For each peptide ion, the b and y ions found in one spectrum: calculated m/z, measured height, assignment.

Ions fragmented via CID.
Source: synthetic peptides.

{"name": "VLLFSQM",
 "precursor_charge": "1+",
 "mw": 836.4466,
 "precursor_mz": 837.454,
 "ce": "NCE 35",
 "moz": [278.117,326.244,365.149,473.312,512.217,560.344,625.301,688.403,738.385],
 "h": [0.04,0.16,0.14,0.15,0.28,0.14,0.36,1.00,0.02],
 "ion": ["y2","b3","y3","b4","y4","b5","y5","b6","y6"]}

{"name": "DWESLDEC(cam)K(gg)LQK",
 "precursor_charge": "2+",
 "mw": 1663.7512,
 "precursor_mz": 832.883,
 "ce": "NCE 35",
 "moz": [275.171,302.114,388.255,431.156,460.237,518.188,574.292,617.808,630.393,631.272,639.259,682.330,695.801,746.299,759.830,775.369,790.424,875.342,919.467,1034.494,1035.372,1147.578,1234.610,1277.510,1363.652,1390.594,1518.653],
 "h": [0.06,0.21,0.10,0.15,0.01,0.09,0.05,0.22,0.20,0.10,0.02,0.41,0.03,0.12,0.10,0.78,0.51,0.07,0.46,1.00,0.33,0.25,0.56,0.09,0.12,0.17,0.21],
 "ion": ["y2","b2","y3","b3","y6++","b4","y8++","y9++","y4","b5","b9++","y10++","b10++","b6","b11++","y11++","y5","b7","y6","y7","b8","y8","y9","b9","y10","b10","b11"]}

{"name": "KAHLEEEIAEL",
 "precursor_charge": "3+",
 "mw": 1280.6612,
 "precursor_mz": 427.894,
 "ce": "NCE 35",
 "moz": [132.102,261.145,419.209,475.751,511.269,575.791],
 "h": [0.04,0.01,0.03,0.03,0.10,1.00],
 "ion": ["y1","y2","b7++","b8++","b9++","b10++"]}

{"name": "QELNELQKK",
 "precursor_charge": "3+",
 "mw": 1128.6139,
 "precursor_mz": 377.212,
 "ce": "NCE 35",
 "moz": [258.679,323.200,371.193,380.222,403.266,436.764,492.261,501.285,516.350],
 "h": [0.03,0.04,1.00,0.02,0.01,0.14,0.02,0.01,0.01],
 "ion": ["y4++","y5++","b3","y6++","y3","y7++","b8++","y8++","y4"]}

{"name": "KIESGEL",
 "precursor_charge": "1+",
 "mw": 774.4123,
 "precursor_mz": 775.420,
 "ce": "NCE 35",
 "moz": [242.186,318.166,371.229,405.198,458.261,515.282,534.241,644.325,647.325],
 "h": [0.01,0.02,0.17,0.04,0.11,0.18,0.15,1.00,0.12],
 "ion": ["b2","y3","b3","y4","b4","b5","y5","b6","y6"]}

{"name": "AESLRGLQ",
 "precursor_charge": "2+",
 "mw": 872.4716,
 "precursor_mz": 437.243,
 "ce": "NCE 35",
 "moz": [147.076,201.087,260.160,288.119,293.687,317.182,337.203,364.208,401.203,473.283,557.304,586.367,614.326,673.399,727.410],
 "h": [0.20,0.41,0.05,0.07,0.04,0.11,0.16,0.09,0.09,0.12,0.14,0.09,0.11,1.00,0.57],
 "ion": ["y1","b2","y2","b3","y5++","y3","y6++","b7++","b4","y4","b5","y5","b6","y6","b7"]}